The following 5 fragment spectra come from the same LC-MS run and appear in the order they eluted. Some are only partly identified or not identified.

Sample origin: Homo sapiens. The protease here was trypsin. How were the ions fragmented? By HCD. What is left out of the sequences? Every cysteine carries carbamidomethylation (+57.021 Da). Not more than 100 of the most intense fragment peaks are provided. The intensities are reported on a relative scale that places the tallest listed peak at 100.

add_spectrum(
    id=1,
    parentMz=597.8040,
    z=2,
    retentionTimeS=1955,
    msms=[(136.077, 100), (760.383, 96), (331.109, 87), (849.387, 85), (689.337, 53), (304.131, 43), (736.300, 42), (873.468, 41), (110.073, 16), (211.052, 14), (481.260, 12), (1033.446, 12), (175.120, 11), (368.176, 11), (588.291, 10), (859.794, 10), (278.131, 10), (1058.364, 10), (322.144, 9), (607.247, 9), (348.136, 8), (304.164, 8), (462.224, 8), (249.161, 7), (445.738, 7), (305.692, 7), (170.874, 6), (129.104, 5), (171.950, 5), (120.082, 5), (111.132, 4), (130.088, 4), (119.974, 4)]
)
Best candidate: GTYLATFHQ(+0.98)R - firm, 99%
Annotation: 175.120 y1 +R | 304.164 y2 +Q(+0.98) | 588.291 y4 +FH | 689.337 y5 +T | 760.383 y6 +A | 873.468 y7 +L | 322.144 b3 +GTY | 304.131 b3-H2O | 110.073 imm(H) | 120.082 imm(F) | 136.077 imm(Y)

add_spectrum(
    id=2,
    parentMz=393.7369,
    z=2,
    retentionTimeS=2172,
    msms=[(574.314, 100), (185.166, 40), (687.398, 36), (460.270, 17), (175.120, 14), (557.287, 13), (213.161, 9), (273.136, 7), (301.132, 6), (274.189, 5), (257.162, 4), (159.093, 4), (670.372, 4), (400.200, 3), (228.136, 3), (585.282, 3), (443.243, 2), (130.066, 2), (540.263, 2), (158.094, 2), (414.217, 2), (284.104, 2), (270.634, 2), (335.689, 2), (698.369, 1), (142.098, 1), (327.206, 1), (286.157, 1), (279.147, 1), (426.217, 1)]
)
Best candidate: VLNWVR - firm, 99%
Annotation: 175.120 y1 +R | 274.189 y2 +V | 460.270 y3 +W | 574.314 y4 +N | 687.398 y5 +L | 213.161 b2 +VL | 327.206 b3 +N | 158.094 y1-NH3 | 257.162 y2-NH3 | 443.243 y3-NH3 | 557.287 y4-NH3 | 279.147 y4-NH3²⁺ | 670.372 y5-NH3 | 335.689 y5-NH3²⁺ | 185.166 a2 | 228.136 internal LN | 273.136 internal NW-CO | 286.157 internal WV | 301.132 internal NW | 400.200 internal NWV | 414.217 internal LNW | 159.093 imm(W)

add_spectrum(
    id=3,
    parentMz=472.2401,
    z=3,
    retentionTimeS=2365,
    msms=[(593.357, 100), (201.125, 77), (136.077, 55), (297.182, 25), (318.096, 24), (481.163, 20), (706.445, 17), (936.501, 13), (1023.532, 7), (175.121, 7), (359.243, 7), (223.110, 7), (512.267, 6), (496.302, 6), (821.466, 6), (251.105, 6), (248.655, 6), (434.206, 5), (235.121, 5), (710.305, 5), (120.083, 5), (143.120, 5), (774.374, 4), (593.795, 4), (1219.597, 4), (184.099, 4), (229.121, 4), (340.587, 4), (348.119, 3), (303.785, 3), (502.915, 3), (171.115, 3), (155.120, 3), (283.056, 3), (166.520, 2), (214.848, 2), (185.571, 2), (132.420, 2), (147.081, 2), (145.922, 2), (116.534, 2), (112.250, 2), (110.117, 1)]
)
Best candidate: N(+0.98)LYSDDIPHALR - firm, 99%
Annotation: 175.121 y1 +R | 359.243 y3 +AL | 496.302 y4 +H | 248.655 y4²⁺ | 593.357 y5 +P | 297.182 y5²⁺ | 706.445 y6 +I | 821.466 y7 +D | 936.501 y8 +D | 1023.532 y9 +S | 512.267 y9²⁺ | 593.795 y10²⁺ +Y | 229.121 b2 +N(+0.98)L | 201.125 a2 | 223.110 internal YS-CO | 235.121 internal PH | 251.105 internal YS | 318.096 internal SDD | 481.163 internal YSDD | 136.077 imm(Y)

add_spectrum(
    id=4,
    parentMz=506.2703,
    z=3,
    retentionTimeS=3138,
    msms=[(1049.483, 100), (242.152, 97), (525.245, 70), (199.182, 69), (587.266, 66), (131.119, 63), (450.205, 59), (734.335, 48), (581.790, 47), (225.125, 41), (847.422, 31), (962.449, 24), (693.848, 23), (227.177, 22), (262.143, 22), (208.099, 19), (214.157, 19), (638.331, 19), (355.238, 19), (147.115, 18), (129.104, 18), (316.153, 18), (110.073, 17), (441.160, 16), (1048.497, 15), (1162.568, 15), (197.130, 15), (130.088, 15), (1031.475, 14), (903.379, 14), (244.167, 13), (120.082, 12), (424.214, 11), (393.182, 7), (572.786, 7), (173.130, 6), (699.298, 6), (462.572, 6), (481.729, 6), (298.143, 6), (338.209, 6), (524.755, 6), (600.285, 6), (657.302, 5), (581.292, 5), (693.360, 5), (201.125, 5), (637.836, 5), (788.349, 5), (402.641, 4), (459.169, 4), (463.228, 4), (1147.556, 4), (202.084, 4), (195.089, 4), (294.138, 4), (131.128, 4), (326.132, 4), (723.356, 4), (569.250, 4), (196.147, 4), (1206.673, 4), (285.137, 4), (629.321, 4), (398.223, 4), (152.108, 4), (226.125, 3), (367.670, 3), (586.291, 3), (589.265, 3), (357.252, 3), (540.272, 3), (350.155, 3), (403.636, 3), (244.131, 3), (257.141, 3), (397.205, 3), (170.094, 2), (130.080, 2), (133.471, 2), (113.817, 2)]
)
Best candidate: LQLLSN(+0.98)LFHGMDK - firm, 99%
Annotation: 147.115 y1 +K | 262.143 y2 +D | 393.182 y3 +M | 450.205 y4 +G | 587.266 y5 +H | 294.138 y5²⁺ | 734.335 y6 +F | 367.670 y6²⁺ | 847.422 y7 +L | 424.214 y7²⁺ | 962.449 y8 +N(+0.98) | 481.729 y8²⁺ | 1049.483 y9 +S | 525.245 y9²⁺ | 1162.568 y10 +L | 581.790 y10²⁺ | 638.331 y11²⁺ +L | 242.152 b2 +LQ | 355.238 b3 +L | 129.104 y1-H2O | 130.088 y1-NH3 | 244.131 y2-H2O | 569.250 y5-H2O | 1031.475 y9-H2O | 572.786 y10-H2O²⁺ | 629.321 y11-H2O²⁺ | 693.360 y12-H2O²⁺ | 693.848 y12-NH3²⁺ | 225.125 b2-NH3 | 338.209 b3-NH3 | 214.157 a2 | 173.130 internal LS-CO | 195.089 internal HG | 199.182 internal LL-CO | 201.125 internal LS | 227.177 internal LL | 257.141 internal FH-CO | 285.137 internal FH | 298.143 internal LSN(+0.98)-H2O | 316.153 internal LSN(+0.98) | 326.132 internal HGM | 398.223 internal LFH | 441.160 internal HGMD | 110.073 imm(H) | 120.082 imm(F)

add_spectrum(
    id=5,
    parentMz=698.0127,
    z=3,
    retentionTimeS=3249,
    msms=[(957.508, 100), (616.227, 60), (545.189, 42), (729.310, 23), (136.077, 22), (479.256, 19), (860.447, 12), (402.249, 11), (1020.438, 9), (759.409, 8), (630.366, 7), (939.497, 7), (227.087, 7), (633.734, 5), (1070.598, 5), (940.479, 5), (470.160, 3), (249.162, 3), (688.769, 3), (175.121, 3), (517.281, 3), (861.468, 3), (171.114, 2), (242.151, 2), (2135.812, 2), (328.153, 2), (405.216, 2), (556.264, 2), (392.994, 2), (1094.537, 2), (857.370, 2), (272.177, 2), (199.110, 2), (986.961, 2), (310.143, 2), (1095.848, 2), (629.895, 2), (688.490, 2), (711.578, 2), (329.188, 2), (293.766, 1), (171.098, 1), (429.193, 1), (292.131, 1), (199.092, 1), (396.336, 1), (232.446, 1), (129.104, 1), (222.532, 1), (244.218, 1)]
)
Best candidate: VAASCGAIQ(+0.98)YIPTELDQVR - tentative, 45%; else VAASCGAIQYIPTELDQVR picked at isotope +1 - tentative, 45%
Annotation under the best match: 175.121 y1 +R | 402.249 y3 +QV | 517.281 y4 +D | 630.366 y5 +L | 759.409 y6 +E | 860.447 y7 +T | 957.508 y8 +P | 479.256 y8²⁺ | 1070.598 y9 +I | 171.114 b2 +VA | 242.151 b3 +A | 329.188 b4 +S | 939.497 y8-H2O | 940.479 y8-NH3 | 199.110 internal PT | 310.143 internal PTE-H2O | 328.153 internal PTE | 556.264 internal PTELD | 136.077 imm(Y)